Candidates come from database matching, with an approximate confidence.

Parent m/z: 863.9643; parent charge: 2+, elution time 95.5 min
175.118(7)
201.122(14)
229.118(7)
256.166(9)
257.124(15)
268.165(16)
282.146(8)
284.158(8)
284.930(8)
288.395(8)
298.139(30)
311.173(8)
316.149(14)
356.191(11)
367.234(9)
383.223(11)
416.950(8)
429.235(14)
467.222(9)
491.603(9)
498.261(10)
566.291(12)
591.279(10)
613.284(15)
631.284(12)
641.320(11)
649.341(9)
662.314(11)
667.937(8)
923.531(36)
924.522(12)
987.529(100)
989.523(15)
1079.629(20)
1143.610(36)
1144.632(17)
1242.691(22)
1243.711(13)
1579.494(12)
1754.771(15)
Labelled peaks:
m/z 175.118: y1
m/z 649.341: y5
m/z 987.529: y8
m/z 1143.610: y10
m/z 1242.691: y11
m/z 229.118: b2
m/z 641.320: b7
m/z 923.531: y8-CH4SO
m/z 282.146: b3-H2O
m/z 467.222: b5-H2O
m/z 566.291: b6-H2O
m/z 201.122: a2
m/z 256.166: internal VGV
m/z 257.124: internal AGQ
m/z 356.191: internal VAGQ
m/z 367.234: internal GVPL
Potential peptides:
1) EVAGQVGVPLQDLM(ox)VR - fairly high, 90%
Modifications: oxidation on M14
Elemental formula: C74H127N21O24S
Matched intensity: 51%
Cleavages seen: 7 of 15
Observed mass: 1725.914 Da
Stretches of unproven order: E1-V2, A3-Q5, P9-Q11, D12-V15

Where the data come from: Sample species: Mus musculus. Experimental condition: material: retina; genotype: Pde6b rd10 homozygous; health: retinitis pigmentosa model; time: postnatal day 38; setting: dark rearing to postnatal day 28, then cyclic light rearing for 9 days; sex: male. Proteolytic enzyme: trypsin. Mass spectrometer Q Exactive, fragmentation HCD.